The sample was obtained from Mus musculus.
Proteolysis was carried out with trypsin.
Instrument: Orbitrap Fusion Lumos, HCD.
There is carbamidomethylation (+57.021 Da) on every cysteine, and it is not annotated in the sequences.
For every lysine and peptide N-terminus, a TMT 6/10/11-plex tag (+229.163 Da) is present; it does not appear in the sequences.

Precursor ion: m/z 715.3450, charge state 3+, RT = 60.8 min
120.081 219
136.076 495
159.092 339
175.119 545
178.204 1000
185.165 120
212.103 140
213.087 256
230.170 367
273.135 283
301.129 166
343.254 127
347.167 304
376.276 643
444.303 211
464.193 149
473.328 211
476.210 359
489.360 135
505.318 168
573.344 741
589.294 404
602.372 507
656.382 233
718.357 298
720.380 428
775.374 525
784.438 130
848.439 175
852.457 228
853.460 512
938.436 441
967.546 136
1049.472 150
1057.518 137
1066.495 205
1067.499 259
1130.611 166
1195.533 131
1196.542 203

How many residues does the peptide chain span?
15 amino acid residues.

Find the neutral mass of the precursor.
2143.013 Da, found by subtracting 1.00728 from the m/z and multiplying the difference by 3.

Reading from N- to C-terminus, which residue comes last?
Arginine [R].

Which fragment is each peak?
136.076: immonium Y | 159.092: immonium W | 175.119: y1 | 230.170: tag ion | 343.254: b1 | 347.167: y3 | 444.303: b2 | 476.210: y4 | 573.344: b3 | 589.294: y5 | 656.382: b4-CH4SO | 720.380: b4 | 775.374: y6 | 784.438: b5-CH4SO | 848.439: b5 | 938.436: y7 | 1049.472: y8-NH3 | 1066.495: y8 | 1067.499: y8 M+1 | 1195.533: y9

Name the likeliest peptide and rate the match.
LTEM[+15.9949]QTEQYWIEGDR 99%